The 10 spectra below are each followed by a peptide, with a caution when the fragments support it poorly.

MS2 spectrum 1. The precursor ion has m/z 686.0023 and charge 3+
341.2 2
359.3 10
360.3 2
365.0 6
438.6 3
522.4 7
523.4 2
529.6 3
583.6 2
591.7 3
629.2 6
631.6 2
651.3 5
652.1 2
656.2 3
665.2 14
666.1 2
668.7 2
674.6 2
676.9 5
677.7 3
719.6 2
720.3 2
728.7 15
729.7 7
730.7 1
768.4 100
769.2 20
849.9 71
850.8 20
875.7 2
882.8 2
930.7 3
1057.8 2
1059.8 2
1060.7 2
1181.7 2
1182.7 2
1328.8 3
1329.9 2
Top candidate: DGWYPPGHGDVFPALVNSK
How sure: fairly confident, 90%
Elemental formula: C96H134N24O27
Fragment ions:
y6 631.6
y7 728.7
y7++ 365.0
y8 875.7
y8++ 438.6
y14++ 719.6
y15++ 768.4
y16++ 849.9
b3 359.3
b4 522.4
b11 1181.7
b11++ 591.7
b12 1328.8
b12++ 665.2
b12-H2O++ 656.2
b3 M+1 360.3
b4 M+1 523.4
y7 M+1 729.7
b11 M+1 1182.7
b12 M+1 1329.9

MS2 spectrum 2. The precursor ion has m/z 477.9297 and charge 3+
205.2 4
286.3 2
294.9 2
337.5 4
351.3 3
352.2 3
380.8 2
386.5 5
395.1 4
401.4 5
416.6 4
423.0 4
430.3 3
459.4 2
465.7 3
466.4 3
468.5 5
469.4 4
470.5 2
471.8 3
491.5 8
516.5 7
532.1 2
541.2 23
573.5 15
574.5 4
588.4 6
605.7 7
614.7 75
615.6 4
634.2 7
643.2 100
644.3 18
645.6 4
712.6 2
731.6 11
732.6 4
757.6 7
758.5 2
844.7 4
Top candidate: FGFVHLSAGDLLR
How sure: confident, 99%
Elemental formula: C67H102N18O17
Fragment ions:
y3 401.4
y5 573.5
y7 731.6
y8 844.7
y9++ 491.5
y10++ 541.2
y11++ 614.7
y12++ 643.2
b2 205.2
b5 588.4
b6++ 351.3
y5 M+1 574.5
y7 M+1 732.6

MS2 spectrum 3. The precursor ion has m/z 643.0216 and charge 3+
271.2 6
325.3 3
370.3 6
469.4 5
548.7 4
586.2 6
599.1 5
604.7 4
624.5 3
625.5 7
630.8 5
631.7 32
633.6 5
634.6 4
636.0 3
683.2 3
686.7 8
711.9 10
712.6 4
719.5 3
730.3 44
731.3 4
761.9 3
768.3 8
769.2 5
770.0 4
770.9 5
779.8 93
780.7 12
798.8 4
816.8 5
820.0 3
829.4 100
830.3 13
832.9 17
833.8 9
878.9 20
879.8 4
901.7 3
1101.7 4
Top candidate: GNVVVSTSSSLLHTAVDLK
How sure: fairly confident, 90%
Elemental formula: C83H143N23O29
Fragment ions:
y12++ 636.0
y13++ 686.7
y14++ 730.3
y15++ 779.8
y16++ 829.4
y17++ 878.9
b3 271.2
b4 370.3
b5 469.4

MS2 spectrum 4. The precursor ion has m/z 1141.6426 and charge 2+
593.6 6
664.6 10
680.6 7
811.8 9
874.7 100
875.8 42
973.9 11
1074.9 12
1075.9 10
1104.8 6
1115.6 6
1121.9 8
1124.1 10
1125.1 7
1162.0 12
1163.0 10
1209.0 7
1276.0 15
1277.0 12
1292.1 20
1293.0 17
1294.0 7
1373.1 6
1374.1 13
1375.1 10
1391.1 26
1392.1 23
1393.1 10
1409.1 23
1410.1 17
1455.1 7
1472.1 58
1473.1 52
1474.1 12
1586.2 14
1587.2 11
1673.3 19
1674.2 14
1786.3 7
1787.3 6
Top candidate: AIVNVISNPVNSTVPIAAEVFK
How sure: confident, 99%
Elemental formula: C104H172N26O31
From protein: Malate dehydrogenase (MDH1-1, D8RHW2)
Position in protein: 147-168
Fragment ions:
y6 664.6
y8 874.7
y9 973.9
y10 1074.9
y11 1162.0
y12 1276.0
y14 1472.1
y15 1586.2
y16 1673.3
y17 1786.3
b8 811.8
b11 1121.9
b12 1209.0
b14 1409.1
y14-NH3 1455.1
b7-NH3 680.6
b11-NH3 1104.8
b13-H2O 1292.1
b14-H2O 1391.1
y8 M+1 875.8
y10 M+1 1075.9
y11 M+1 1163.0
y12 M+1 1277.0
b13-H2O M+1 1293.0
b14 M+1 1410.1
y14 M+1 1473.1
y15 M+1 1587.2
y16 M+1 1674.2
y17 M+1 1787.3

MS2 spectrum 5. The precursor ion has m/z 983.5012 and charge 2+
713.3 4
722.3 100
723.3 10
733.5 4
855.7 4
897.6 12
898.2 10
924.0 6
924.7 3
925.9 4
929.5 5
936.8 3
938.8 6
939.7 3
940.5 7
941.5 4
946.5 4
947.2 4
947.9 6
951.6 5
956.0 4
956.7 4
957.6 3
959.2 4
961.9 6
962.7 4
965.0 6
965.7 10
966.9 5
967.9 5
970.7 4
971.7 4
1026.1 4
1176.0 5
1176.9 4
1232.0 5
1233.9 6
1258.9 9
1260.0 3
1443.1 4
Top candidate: DKESFTPSVIEPSFGIGR
How sure: tentative, 60%
Fragment ions:
y7 733.5
y12 1258.9
y12 M+1 1260.0

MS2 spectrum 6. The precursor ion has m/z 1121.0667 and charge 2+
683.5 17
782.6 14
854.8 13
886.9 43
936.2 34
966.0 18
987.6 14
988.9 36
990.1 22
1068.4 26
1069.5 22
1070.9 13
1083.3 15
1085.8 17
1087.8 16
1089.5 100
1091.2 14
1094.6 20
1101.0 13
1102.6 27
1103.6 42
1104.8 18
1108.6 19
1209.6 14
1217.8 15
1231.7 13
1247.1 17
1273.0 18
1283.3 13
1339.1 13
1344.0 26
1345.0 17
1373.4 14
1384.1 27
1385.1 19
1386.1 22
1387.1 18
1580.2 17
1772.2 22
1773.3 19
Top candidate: VVISAPSEDAPM(+15.99)FVVGVNHEK
How sure: fairly confident, 90%
Elemental formula: C99H157N25O32S
Fragment ions:
y6 683.5
y7 782.6
y11 1273.0
y12 1344.0
y16 1772.2
y16++ 886.9
y12 M+1 1345.0
y16 M+1 1773.3

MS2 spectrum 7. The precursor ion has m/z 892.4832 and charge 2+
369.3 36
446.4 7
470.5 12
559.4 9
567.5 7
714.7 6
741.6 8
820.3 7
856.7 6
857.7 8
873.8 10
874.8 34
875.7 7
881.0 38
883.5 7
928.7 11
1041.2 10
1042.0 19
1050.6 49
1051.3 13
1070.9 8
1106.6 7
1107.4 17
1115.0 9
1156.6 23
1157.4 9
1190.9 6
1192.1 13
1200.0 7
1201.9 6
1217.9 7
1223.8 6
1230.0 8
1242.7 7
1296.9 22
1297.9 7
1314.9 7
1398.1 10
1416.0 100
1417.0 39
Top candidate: (+42.01)-AGVIALFDVDGTLTPPR
How sure: fairly confident, 90%
Elemental formula: C81H130N20O25
Fragment ions:
y3 369.3
y4 470.5
y7 741.6
y8 856.7
y10 1070.9
y11 1217.9
b6 567.5
b7 714.7
b9 928.7
b12 1201.9
b13 1314.9
b14 1416.0
b13-H2O 1296.9
parent-H2O++ 883.5
b13-H2O M+1 1297.9
b14 M+1 1417.0

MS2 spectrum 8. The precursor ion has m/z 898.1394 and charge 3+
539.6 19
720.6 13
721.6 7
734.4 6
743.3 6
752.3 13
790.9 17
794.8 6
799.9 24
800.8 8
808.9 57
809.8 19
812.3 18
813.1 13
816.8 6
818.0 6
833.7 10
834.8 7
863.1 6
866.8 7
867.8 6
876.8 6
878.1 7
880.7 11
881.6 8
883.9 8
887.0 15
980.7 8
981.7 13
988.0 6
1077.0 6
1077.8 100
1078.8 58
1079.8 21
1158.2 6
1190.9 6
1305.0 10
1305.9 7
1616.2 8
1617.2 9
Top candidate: AKVELSSTTQTEINLPFITADASGAK
How sure: fairly confident, 90%
Elemental formula: C117H194N30O42
Fragment ions:
y8 720.6
y9 833.7
y10 980.7
y11 1077.8
y11++ 539.6
y12 1190.9
y13 1305.0
y21++ 1077.0
b8 816.8
b14++ 752.3
b15 1616.2
b15++ 808.9
b14-H2O++ 743.3
b15-H2O++ 799.9
y8 M+1 721.6
y9 M+1 834.8
y11 M+1 1078.8
y13 M+1 1305.9
b15 M+1 1617.2

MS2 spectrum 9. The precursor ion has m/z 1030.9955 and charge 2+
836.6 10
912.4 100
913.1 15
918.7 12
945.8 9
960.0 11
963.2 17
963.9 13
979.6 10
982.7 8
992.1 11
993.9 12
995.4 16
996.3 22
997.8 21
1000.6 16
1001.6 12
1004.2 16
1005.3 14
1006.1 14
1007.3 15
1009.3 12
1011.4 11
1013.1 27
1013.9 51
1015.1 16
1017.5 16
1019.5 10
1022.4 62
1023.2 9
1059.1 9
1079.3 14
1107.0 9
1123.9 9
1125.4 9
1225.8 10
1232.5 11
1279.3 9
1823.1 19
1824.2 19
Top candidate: HTPGTFTNQLQNSFSEPR
How sure: tentative, 60%
Fragment ions:
y7 836.6
y16++ 912.4
b11 1225.8
parent-H2O++ 1022.4

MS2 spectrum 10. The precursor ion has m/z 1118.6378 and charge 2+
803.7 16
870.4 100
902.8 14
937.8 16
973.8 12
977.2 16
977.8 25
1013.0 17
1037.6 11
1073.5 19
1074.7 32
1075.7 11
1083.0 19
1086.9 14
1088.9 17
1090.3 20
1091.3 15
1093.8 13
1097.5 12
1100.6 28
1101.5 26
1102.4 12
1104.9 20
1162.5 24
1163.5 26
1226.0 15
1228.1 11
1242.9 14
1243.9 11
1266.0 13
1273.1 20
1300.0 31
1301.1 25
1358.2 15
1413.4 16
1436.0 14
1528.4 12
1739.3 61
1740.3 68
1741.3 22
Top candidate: AVTLIPGDGIGPLVTGAVVEVMK
How sure: tentative, 60%
Fragment ions:
y12 1242.9
y13 1300.0
y18 1739.3
y18++ 870.4
b10 937.8
y12 M+1 1243.9
y13 M+1 1301.1
y18 M+1 1740.3

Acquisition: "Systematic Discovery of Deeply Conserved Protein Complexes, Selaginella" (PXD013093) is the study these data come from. Organism(s): Selaginella moellendorffii. The protease used was trypsin. MS used: Orbitrap Fusion Lumos. Fragment tolerance: 0.5 m/z.